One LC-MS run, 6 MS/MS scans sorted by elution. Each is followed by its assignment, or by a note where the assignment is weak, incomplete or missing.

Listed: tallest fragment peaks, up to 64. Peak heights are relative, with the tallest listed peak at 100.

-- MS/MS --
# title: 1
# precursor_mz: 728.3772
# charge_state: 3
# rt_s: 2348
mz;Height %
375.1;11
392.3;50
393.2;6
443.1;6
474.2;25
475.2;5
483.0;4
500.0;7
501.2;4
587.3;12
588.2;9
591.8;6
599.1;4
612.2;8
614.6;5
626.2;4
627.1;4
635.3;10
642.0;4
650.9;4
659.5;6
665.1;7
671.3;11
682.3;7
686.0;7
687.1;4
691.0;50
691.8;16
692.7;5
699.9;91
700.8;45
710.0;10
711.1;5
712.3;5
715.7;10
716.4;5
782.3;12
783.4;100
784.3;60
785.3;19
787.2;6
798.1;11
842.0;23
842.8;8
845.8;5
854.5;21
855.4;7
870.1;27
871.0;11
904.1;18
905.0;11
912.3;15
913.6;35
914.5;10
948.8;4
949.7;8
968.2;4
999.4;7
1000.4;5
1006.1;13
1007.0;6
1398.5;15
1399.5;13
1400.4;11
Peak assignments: none made
Assignment: unidentified

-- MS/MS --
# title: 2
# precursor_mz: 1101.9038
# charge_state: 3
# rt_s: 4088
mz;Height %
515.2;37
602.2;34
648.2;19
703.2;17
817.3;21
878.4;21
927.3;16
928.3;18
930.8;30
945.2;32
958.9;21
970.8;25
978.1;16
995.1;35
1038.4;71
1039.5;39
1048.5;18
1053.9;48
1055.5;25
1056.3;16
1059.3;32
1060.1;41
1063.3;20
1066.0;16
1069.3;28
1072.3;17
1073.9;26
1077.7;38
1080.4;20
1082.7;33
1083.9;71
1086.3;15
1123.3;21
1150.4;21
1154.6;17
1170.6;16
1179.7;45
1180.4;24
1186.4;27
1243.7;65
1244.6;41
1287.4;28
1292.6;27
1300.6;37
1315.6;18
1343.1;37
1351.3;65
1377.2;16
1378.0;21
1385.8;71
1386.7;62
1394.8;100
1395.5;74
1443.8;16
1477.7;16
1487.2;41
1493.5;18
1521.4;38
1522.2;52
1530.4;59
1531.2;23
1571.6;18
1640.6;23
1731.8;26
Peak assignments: 515.2 y5+ | 602.2 y6+ | 703.2 y7+ | 817.3 y8+ | 930.8 b16++ | 945.2 y9+ | 995.1 b17++ | 1059.3 b18++ | 1123.3 b19++ | 1170.6 b20-H2O++ | 1179.7 b20++ | 1186.4 y11+ or y21-H2O++ | 1243.7 b21++ | 1300.6 b22++ | 1351.3 b23++ | 1385.8 b24-H2O++ | 1394.8 b24++ | 1477.7 b26-H2O++ or a13+ | 1487.2 b26++ | 1521.4 b27-H2O++ | 1530.4 b27++ | 1571.6 y14+ | 1731.8 b15+
Assignment: LDSTQLQQLHNQVLLEQQQLQNTSPSSPK selected as M+1
How sure: strong, 90%
Close rivals: -

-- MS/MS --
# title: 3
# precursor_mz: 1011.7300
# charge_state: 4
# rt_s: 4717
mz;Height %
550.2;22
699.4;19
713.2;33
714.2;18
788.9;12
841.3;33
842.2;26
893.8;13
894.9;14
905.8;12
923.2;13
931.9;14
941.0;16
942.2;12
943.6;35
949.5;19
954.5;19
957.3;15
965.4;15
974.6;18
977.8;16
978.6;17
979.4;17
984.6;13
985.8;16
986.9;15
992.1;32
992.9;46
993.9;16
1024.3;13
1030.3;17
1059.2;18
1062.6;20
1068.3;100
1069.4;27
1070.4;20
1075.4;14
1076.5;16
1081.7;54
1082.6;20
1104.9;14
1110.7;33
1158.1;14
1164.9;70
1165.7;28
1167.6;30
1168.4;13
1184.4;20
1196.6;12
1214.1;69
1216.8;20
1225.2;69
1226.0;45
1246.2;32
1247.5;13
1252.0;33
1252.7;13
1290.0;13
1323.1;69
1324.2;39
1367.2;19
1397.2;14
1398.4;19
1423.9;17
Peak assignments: 550.2 y4+ | 713.2 y5+ | 714.2 y5+ isotope | 841.3 y6+ | 949.5 b17++ | 954.5 y7+ | 1068.3 y8+ or b29+++ | 1075.4 b10-H2O+ | 1081.7 b19++ | 1167.6 b21++ | 1196.6 y9+ | 1214.1 b32+++ | 1225.2 b22++ | 1252.0 b33+++ | 1323.1 b24++ | 1398.4 y11+ | 1423.9 b26++
Assignment: HNDVVPTMAQGVLEYKDTYGDDPVSN[Deamidated]QNIQYFLDR selected as M+1
How sure: moderate, 70%
Close rivals: HN[Deamidated]DVVPTMAQGVLEYKDTYGDDPVSNQNIQYFLDR selected as M+1, very weak, 15%; another sequence or form, very weak, 15%

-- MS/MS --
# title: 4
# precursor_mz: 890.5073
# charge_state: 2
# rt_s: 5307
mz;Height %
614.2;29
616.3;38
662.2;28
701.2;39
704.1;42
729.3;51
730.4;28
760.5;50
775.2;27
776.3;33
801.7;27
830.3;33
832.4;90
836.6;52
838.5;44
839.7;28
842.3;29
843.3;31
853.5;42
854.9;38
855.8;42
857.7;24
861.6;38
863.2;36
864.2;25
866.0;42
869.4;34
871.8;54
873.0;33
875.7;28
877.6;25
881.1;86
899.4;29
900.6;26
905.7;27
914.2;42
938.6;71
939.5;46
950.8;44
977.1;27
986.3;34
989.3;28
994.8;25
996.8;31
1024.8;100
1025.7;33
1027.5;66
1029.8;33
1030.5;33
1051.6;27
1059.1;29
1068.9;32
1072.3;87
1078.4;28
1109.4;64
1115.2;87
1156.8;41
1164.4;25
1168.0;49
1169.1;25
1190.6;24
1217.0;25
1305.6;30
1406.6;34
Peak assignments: 616.3 y5+ | 729.3 y6+ | 730.4 y6+ isotope | 760.5 y13++ | 842.3 y7+ | 899.4 y8+ | 1027.5 y9+ | 1051.6 b9+ | 1164.4 b10+ | 1190.6 y10+ | 1305.6 y11+ | 1406.6 y12+
Assignment: FLITN[Deamidated]YQGILTLNIR
How sure: very strong, 98%
Close rivals: -

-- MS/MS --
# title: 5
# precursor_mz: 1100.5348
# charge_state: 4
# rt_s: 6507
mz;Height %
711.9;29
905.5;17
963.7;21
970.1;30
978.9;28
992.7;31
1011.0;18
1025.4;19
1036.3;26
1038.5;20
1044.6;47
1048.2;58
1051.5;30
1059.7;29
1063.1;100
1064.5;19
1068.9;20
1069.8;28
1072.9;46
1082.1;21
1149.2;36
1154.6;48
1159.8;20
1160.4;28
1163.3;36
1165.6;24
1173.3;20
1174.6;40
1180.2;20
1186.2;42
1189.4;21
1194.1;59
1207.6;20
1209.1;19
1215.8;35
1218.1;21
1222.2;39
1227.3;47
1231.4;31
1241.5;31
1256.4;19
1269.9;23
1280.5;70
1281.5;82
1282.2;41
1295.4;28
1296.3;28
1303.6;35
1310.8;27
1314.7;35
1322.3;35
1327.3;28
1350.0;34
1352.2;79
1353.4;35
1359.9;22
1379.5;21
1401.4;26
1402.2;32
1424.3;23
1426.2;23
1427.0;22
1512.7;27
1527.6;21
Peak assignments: 905.5 b17++ | 970.1 b18++ | 1051.5 b19++ | 1064.5 a10+ | 1207.6 y33+++ | 1231.4 y21++ | 1241.5 b22++ | 1269.9 b23++ | 1352.2 y23++ | 1402.2 y24++
Assignment: WRPPDQIGAAGLDGYVLEYCFEGTEDWIVANTDLIDKTK
How sure: strong, 85%
Close rivals: another sequence or form, very weak, 15%

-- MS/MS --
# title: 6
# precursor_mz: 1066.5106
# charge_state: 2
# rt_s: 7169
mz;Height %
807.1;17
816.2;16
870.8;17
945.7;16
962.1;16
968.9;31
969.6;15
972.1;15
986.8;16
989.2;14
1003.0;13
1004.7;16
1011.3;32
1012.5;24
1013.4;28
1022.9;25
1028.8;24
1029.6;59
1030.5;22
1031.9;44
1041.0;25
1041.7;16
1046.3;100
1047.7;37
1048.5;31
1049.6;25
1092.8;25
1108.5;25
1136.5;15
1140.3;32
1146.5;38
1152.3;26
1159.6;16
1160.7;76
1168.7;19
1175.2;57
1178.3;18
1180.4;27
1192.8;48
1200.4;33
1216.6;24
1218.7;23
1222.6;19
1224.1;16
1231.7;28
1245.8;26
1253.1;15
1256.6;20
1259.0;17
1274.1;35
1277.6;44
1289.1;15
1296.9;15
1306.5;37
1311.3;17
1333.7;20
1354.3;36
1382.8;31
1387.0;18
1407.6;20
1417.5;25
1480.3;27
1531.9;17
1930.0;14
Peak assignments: 1159.6 y9+ | 1306.5 y10+ | 1407.6 y11+
Assignment: DTYETNTFFFLVFDLMK selected as M+1
How sure: very weak, 25%
Close rivals: another sequence or form, moderate, 75%

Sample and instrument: The proteins had been digested by trypsin. The experiment used CID for fragmentation. Low-resolution MS/MS; allow 0.5 m/z on fragment masses.